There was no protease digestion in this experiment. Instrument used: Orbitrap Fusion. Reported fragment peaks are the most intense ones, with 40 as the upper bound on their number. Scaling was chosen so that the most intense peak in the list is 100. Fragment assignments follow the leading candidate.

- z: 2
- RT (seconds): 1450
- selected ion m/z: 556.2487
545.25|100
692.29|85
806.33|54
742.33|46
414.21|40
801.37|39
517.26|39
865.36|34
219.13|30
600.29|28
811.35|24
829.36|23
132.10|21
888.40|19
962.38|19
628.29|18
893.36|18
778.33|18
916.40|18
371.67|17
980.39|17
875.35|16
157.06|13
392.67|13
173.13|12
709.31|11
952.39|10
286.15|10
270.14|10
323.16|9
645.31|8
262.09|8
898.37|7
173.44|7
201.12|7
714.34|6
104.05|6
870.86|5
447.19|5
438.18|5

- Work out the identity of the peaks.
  {"y1 +I": 132.10, "y2 +S": 219.13, "b2 +RE": 286.15, "b3 +Q": 414.21, "b4 +M": 545.25, "b5 +M(+15.99)": 692.29, "b6 +N": 806.33, "b7 +S": 893.36, "b7²⁺": 447.19, "b8 +S": 980.39, "y2-H2O": 201.12, "b5-CH4SO": 628.29, "b6-CH4SO": 742.33, "b7-CH4SO": 829.36, "b7-H2O": 875.35, "b7-H2O²⁺": 438.18, "b8-CH4SO": 916.40, "b8-H2O": 962.38, "a4": 517.26, "a6": 778.33, "a7": 865.36, "a8": 952.39, "internal M(+15.99)N": 262.09, "imm. M": 104.05}

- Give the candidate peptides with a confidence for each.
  {"REQMM(+15.99)NSSI": "fairly high, 95%"}

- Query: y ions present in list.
  y1 and y2.

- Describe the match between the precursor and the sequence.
  Compared with the calculated m/z (556.2472), the error amounts to +2.8 ppm.